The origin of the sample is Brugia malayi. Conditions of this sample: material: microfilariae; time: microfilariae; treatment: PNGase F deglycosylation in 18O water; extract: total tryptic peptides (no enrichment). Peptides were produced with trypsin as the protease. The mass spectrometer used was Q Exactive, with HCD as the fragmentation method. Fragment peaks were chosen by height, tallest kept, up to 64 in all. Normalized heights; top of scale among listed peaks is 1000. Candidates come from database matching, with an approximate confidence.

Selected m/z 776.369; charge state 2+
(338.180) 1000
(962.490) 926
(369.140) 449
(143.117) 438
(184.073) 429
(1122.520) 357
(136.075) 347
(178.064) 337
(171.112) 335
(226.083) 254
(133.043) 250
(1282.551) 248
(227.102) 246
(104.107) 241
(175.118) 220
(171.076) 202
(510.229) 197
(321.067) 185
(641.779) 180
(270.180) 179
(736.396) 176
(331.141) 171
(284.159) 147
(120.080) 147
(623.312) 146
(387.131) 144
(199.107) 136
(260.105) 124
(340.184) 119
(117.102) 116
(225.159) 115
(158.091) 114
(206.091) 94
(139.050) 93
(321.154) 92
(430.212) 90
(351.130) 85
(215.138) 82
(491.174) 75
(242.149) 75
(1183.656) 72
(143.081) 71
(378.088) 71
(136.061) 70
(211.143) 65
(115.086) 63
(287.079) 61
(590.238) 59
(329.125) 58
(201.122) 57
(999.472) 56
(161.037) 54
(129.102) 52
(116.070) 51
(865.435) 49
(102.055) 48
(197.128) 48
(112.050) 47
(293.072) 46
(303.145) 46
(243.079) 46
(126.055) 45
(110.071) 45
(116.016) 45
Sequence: GLVC[Carbamidomethyl]C[Carbamidomethyl]PELLGDYR (0.99)
Modifications: carbamidomethylation on C4 and carbamidomethylation on C5
Explained intensity: 60%
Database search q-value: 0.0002
Protein match: Glutamate--cysteine ligase (bma-gcs-1, A0A158T1F1)
Location: 614-626
Species: Brugia malayi
Neutral mass: 1550.723 Da
Peak labels:
(338.180) 1000 = y2
(962.490) 926 = y8
(369.140) 449 = unassigned
(143.117) 438 = a2
(184.073) 429 = unassigned
(1122.520) 357 = y9
(136.075) 347 = Y immonium
(178.064) 337 = unassigned
(171.112) 335 = b2
(226.083) 254 = unassigned
(133.043) 250 = C(cam) immonium
(1282.551) 248 = y10
(227.102) 246 = internal-PE
(104.107) 241 = unassigned
(175.118) 220 = y1
(171.076) 202 = unassigned
(510.229) 197 = y4
(321.067) 185 = internal-C[Carbamidomethyl]C[Carbamidomethyl]
(641.779) 180 = y10 2+
(270.180) 179 = b3
(736.396) 176 = y6
(331.141) 171 = unassigned
(284.159) 147 = unassigned
(120.080) 147 = unassigned
(623.312) 146 = y5
(387.131) 144 = internal-C[Carbamidomethyl]PE
(199.107) 136 = internal-PE-CO
(260.105) 124 = internal-VC[Carbamidomethyl]
(340.184) 119 = internal-PEL
(117.102) 116 = unassigned
(225.159) 115 = unassigned
(158.091) 114 = y1-NH3
(206.091) 94 = unassigned
(139.050) 93 = unassigned
(321.154) 92 = y2-NH3
(430.212) 90 = b4
(351.130) 85 = unassigned
(215.138) 82 = unassigned
(491.174) 75 = unassigned
(242.149) 75 = unassigned
(1183.656) 72 = unassigned
(143.081) 71 = unassigned
(378.088) 71 = unassigned
(136.061) 70 = unassigned
(211.143) 65 = unassigned
(115.086) 63 = unassigned
(287.079) 61 = unassigned
(590.238) 59 = b5
(329.125) 58 = unassigned
(201.122) 57 = unassigned
(999.472) 56 = unassigned
(161.037) 54 = unassigned
(129.102) 52 = unassigned
(116.070) 51 = unassigned
(865.435) 49 = y7
(102.055) 48 = E immonium
(197.128) 48 = unassigned
(112.050) 47 = unassigned
(293.072) 46 = internal-C[Carbamidomethyl]C[Carbamidomethyl]-CO
(303.145) 46 = unassigned
(243.079) 46 = unassigned
(126.055) 45 = unassigned
(110.071) 45 = unassigned
(116.016) 45 = unassigned